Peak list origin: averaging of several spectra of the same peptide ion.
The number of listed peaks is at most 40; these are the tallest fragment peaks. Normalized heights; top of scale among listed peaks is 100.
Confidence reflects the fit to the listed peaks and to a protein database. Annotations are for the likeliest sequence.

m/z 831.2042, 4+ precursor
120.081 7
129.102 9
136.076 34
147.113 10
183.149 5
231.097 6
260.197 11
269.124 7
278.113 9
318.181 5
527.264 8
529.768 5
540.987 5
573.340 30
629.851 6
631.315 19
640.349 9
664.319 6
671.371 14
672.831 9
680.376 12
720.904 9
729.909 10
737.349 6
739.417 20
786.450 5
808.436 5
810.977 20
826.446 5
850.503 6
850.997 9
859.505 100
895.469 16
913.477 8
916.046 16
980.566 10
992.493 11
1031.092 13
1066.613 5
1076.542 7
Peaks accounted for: {"y1 +K": 147.113, "y2 +L": 260.197, "y15^2+": 810.977, "y15^3+": 540.987, "y16^2+ +P": 859.505, "y16^3+": 573.340, "y17^2+ +L": 916.046, "y18^2+ +E": 980.566, "y19^2+ +T": 1031.092, "y20^2+ +A": 1066.613, "b5": 527.264, "b6 +L": 640.349, "b7 +V": 739.417, "b8 +S": 826.446, "b9 +S": 913.477, "b10 +Y": 1076.542, "y1-H2O": 129.102, "y16-H2O^2+": 850.503, "y16-NH3^2+": 850.997, "b8-H2O": 808.436, "b9-H2O": 895.469, "a2": 183.149, "internal TE": 231.097, "internal YN": 278.113, "Imm-Y": 136.076}
Top hit: IPVC[Carbamidomethyl]GLVSSYNATELPPGPDRLPLLMATVLK (fairly high, 90%)
Modified residues: carbamidomethylation on C4
Theoretical neutral mass: 3320.7876 Da
Share of listed intensity explained: 74%
Bonds covered: 14 of 30
Protein: NADPH-dependent curcumin reductase (curA, P76113)
Location: 244-274
Organism: Escherichia coli
Order taken from the database: I1-G5, P17-V29

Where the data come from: The sample derives from Escherichia coli. Fragmentation = HCD.